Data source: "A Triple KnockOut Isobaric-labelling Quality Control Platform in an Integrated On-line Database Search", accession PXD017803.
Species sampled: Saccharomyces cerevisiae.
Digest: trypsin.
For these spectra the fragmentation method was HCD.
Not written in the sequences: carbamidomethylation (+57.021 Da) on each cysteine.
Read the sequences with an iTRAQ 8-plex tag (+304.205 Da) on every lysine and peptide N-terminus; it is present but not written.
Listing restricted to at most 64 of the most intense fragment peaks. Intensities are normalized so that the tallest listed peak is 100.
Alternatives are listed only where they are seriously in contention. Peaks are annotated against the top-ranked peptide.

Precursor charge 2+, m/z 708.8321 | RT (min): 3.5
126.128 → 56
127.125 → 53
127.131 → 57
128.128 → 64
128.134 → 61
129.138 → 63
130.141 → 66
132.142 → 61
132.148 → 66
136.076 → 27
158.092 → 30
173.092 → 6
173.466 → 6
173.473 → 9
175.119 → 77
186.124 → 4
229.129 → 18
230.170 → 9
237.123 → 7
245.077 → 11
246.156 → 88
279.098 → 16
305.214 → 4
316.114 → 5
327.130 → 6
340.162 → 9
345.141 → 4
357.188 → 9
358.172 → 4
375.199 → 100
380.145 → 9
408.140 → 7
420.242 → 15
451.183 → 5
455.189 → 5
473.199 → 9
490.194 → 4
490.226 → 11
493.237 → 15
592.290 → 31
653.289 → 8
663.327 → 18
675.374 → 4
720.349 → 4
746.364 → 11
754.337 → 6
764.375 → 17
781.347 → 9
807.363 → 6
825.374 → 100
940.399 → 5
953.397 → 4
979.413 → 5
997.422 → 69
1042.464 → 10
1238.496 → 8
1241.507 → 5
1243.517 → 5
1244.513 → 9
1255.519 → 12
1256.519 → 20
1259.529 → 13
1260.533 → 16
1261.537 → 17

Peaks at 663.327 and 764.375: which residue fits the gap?
Gap of 101.048 observed, consistent with residue mass 101.048 for threonine (T).

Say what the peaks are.
175.119 = y1 +R, 246.156 = y2 +A, 375.199 = y3 +E, 490.226 = y4 +D, 653.289 = y5 +Y, 754.337 = y6 +T, 825.374 = y7 +A, 940.399 = y8 +D, 997.422 = y9 +G, 420.242 = b1 +D, 592.290 = b3 +GD, 663.327 = b4 +A, 764.375 = b5 +T, 1042.464 = b7 +YD, 158.092 = y1-NH3, 229.129 = y2-NH3, 357.188 = y3-H2O, 358.172 = y3-NH3, 473.199 = y4-NH3, 807.363 = y7-H2O, 979.413 = y9-H2O, 746.364 = b5-H2O, 173.092 = internal AT, 245.077 = internal DE, 279.098 = internal YD, 316.114 = internal DEA, 345.141 = internal GDAT, 380.145 = internal TYD, 408.140 = internal YDE, 451.183 = internal DATY, 136.076 = imm(Y), 305.214 = whole tag

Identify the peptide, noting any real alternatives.
DGDATYDEAR, high

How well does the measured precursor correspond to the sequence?
Calculated m/z 708.8309 implies an error of +1.8 ppm.

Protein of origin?
Fimbrin (SAC6, P32599), residues 48 to 57.